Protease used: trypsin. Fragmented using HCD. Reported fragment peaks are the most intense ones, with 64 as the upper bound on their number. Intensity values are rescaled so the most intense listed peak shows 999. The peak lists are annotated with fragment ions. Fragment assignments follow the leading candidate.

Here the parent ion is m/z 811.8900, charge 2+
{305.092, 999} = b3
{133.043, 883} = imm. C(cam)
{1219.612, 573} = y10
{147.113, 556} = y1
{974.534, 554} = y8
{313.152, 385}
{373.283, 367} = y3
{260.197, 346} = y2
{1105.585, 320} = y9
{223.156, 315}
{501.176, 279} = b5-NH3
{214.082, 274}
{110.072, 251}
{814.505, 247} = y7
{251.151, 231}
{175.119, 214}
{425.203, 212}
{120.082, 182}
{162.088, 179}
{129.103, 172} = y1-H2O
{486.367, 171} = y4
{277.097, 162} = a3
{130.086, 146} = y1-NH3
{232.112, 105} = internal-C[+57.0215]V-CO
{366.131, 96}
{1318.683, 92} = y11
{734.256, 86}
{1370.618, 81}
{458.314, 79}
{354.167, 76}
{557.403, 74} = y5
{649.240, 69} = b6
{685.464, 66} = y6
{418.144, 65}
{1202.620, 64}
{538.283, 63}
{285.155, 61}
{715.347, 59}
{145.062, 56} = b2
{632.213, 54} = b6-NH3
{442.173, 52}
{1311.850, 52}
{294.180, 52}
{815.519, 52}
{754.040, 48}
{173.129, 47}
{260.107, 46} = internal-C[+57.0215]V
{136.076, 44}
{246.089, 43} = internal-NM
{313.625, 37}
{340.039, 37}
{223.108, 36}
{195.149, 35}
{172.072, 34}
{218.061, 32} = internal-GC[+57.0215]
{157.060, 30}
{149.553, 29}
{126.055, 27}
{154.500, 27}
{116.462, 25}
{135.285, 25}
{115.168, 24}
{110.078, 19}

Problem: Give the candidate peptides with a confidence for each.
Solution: SGC[+57.0215]VNMC[+57.0215]EQALLIK (firm)

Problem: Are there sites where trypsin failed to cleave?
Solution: Missed cleavages: none.

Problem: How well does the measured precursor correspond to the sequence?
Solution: m/z (calc) = 811.8886; error = +1.7 ppm.

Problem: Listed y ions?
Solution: y1, y2, y3, y4, y5, y6, y7, y8, y9, y10 and y11.

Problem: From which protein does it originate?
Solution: Zinc finger protein 618 (ZNF618, Q5T7W0), residues 920 to 933.